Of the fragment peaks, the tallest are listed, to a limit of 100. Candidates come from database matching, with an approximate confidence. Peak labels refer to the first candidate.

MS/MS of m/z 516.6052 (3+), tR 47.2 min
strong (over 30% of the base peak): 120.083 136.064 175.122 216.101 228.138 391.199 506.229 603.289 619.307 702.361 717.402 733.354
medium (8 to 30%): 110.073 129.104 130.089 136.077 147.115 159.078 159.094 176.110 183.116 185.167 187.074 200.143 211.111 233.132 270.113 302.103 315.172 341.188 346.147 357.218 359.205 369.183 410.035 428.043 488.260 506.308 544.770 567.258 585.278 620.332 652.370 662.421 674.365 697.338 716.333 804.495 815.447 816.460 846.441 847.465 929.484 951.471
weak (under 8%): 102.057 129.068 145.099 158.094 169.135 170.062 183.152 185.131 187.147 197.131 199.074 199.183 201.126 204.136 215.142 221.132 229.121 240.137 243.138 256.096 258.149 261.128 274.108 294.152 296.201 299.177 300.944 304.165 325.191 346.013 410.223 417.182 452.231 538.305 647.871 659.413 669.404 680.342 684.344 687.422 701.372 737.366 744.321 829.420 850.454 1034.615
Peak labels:
mz,ion
506.23,y4
733.35,y6
702.36,b6
391.20,y3
603.29,b5
619.31,y5
175.12,y1
716.33,y6-NH3
488.26,b4
815.45,b7
585.28,b5-H2O
929.48,b8
357.22,b3
674.37,a6
346.15,VMD internal
846.44,y7
829.42,y7-NH3
258.15,b2
684.34,b6-H2O
158.09,y1-NH3
240.14,b2-H2O
304.17,y2
102.06,immonium E
First choice: KEVMDVLNIDSER
Confidence in the match: 99%
Competing matches: none found
PTMs: none
Monoisotopic mass: 1546.7661 Da
Precursor mass error: +17.8 ppm
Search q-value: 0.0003
Protein match: Nitroreductase family protein (ydgI, A0A1D2KAH3)
Taxon: Brochothrix thermosphacta
Neutral mass: 1546.794 Da
Order not fixed by the main ion series: K1-E2

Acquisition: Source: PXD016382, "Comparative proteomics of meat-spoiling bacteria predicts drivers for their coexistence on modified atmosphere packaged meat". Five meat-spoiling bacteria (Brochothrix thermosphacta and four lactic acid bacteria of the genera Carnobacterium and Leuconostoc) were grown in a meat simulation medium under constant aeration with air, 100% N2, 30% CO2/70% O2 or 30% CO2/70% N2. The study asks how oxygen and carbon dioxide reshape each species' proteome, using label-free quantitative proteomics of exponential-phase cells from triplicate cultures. Sample details: material: bacterial cells; medium: meat simulation medium; time: exponential growth phase. Digestion of the proteins employed trypsin. Fragmentation by HCD; spectra measured on Q Exactive HF-X.